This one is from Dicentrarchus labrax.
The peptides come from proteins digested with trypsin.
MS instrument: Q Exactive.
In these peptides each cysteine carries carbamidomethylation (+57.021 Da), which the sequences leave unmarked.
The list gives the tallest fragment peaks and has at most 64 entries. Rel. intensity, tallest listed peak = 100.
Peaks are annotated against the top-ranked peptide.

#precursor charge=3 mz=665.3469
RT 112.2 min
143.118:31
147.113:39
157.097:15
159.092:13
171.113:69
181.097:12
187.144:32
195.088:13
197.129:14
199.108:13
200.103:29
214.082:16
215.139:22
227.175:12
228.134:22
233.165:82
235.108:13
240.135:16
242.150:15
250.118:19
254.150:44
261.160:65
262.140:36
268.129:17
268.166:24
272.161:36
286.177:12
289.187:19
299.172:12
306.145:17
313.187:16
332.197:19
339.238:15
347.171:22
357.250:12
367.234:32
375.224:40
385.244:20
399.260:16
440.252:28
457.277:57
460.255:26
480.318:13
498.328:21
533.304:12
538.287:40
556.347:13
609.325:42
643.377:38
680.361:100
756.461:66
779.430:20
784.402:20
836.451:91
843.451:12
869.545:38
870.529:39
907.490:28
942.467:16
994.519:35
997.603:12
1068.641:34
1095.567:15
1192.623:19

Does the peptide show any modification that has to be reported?
The answer is no.

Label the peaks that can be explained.
- a2, 143.118
- y1, 147.113
- internal-GV, 157.097
- b2, 171.113
- internal-PT-H2O, 181.097
- internal-TL-CO, 187.144
- internal-TL-H2O, 197.129
- internal-PT, 199.108
- internal-TL, 215.139
- internal-LL, 227.175
- internal-AGV, 228.134
- internal-AY, 235.108
- internal-VAA, 242.150
- b3-H2O, 254.150
- y2, 262.140
- internal-ATL-H2O, 268.166
- b3, 272.161
- internal-ATL, 286.177
- internal-AGVA, 299.172
- internal-AAY, 306.145
- a4, 357.250
- b4-H2O, 367.234
- y3, 375.224
- b4, 385.244
- internal-ATLL, 399.260
- b5-H2O, 480.318
- b5, 498.328
- y4, 538.287
- y5, 609.325
- y6, 680.361
- y7, 779.430
- b8-H2O, 784.402
- y8, 836.451
- y9, 907.490
- y10, 994.519
- y11, 1095.567
- y12, 1192.623

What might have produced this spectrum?
VATLLGCSPTSAGVAAYLDK [secure, 99%]

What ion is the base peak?
m/z 680.361: y6, the last 6 residues (AAYLDK), charge 1+.

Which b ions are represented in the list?
b2, b3, b4 and b5.

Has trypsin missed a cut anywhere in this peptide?
No, none.

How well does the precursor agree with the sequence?
The error is -0.1 ppm relative to the theoretical m/z of 665.3470.